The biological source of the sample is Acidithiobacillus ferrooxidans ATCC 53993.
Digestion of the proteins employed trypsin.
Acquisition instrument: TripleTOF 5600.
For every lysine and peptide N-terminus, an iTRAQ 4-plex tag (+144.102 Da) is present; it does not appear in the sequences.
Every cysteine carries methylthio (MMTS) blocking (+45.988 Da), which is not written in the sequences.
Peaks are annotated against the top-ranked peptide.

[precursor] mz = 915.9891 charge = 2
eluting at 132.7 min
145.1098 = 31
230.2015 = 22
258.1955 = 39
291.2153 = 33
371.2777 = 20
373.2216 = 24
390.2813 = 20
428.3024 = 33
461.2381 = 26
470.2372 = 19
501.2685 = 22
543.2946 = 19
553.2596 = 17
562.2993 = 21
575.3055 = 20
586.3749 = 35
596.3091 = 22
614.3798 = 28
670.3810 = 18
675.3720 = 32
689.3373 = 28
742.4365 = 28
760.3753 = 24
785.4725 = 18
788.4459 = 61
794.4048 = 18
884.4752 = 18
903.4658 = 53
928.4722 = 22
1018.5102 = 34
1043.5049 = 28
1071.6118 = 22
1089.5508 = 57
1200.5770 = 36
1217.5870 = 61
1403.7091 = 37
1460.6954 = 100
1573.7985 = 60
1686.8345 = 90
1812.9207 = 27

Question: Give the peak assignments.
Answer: {"145.1098": "intact tag", "230.2015": "a1", "258.1955": "b1", "371.2777": "b2", "428.3024": "b3", "461.2381": "y5", "562.2993": "y6", "614.3798": "b4", "675.3720": "y7", "742.4365": "b5", "1018.5102": "y10", "1089.5508": "y11", "1200.5770": "y12-NH3", "1403.7091": "y13", "1460.6954": "y14", "1573.7985": "y15"}

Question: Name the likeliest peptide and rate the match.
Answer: LLGWQADDLLTGASAR (near certain, 99%)

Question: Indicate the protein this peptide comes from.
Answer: NHL repeat protein (DN052_04090, A0A2W1K616), residues 329 to 344.

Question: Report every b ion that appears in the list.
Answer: b1, b2, b3, b4 and b5.

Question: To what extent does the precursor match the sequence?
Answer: Using the theoretical m/z of 915.9951, one obtains an error of -6.6 ppm.

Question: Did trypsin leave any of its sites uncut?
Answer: Missed cleavages: none.